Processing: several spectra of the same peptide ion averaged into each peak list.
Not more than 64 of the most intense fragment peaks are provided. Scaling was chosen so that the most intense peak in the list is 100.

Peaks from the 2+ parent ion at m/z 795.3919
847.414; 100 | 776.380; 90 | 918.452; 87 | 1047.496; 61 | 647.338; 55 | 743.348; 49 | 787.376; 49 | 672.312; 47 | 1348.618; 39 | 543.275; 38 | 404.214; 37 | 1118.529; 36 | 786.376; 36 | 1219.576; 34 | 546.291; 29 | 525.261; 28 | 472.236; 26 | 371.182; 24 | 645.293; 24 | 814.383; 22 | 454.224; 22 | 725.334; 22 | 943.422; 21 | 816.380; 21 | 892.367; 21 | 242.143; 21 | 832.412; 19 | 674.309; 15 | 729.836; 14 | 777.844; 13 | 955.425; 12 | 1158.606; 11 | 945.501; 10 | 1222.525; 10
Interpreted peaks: 546.291: y6, 647.338: y7, 776.380: y8, 847.414: y9, 918.452: y10, 1047.496: y11, 1118.529: y12, 1219.576: y13, 1348.618: y14, 242.143: b2, 472.236: b4, 543.275: b5, 672.312: b6, 743.348: b7, 814.383: b8, 943.422: b9, 729.836: y15-18^2+, 454.224: b4-18, 525.261: b5-18, 725.334: b7-18, 786.376: prec-18^2+
ID: LQETAEAAETAASAAR [0.99]
Molecular formula: C64H108N20O27
Theoretical neutral mass: 1588.7693 Da
Intensity explained: 77%
Residues the ladder does not order: L1-Q2, A11-R16

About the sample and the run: Organism(s): Zea mays. The method of fragmentation was CID.